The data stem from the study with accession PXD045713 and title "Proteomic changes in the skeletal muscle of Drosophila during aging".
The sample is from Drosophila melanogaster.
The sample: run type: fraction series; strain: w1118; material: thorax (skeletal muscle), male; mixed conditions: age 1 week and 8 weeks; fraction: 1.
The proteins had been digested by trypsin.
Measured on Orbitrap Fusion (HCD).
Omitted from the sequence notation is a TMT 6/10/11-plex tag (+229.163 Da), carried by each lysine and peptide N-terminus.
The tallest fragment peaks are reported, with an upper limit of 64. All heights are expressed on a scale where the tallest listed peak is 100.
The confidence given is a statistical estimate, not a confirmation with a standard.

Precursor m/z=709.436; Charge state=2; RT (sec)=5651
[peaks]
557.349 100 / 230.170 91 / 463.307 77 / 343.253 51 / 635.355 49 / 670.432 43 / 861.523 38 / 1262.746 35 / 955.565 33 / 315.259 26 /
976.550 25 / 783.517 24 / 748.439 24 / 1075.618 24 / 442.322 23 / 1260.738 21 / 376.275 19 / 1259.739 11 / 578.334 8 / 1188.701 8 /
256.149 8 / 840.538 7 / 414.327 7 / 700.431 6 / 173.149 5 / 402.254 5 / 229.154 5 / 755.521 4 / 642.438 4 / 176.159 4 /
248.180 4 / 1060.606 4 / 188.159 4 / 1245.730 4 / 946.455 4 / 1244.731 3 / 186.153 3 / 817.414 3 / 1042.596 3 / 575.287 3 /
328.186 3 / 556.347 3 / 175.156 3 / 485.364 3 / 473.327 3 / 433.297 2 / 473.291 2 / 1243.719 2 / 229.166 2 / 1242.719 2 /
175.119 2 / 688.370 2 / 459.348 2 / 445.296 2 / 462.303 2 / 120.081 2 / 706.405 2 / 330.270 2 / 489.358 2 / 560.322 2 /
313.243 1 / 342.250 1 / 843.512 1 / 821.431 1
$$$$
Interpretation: LVDLIGDSK (confidence 0.99)
Modified residues: only the fixed ones
Molecular formula: C58[13C]8H114N12[15N]2O19
Theoretical neutral mass: 1416.8594 Da
Bond coverage: 8 of 8
Fragment assignments:
  557.349 b3
  230.170 tag ion
  463.307 y2
  343.253 b1
  635.355 y4
  670.432 b4
  861.523 y6
  955.565 b7
  315.259 a1
  976.550 y7
  783.517 b5
  748.439 y5
  1075.618 y8
  442.322 b2
  376.275 y1
  578.334 y3
  840.538 b6
  414.327 a2
  700.431 parent-18(2+)
  755.521 a5
  642.438 a4
  1042.596 b8
  328.186 int. VDL
  445.296 y2-18
  560.322 y3-18
  843.512 y6-18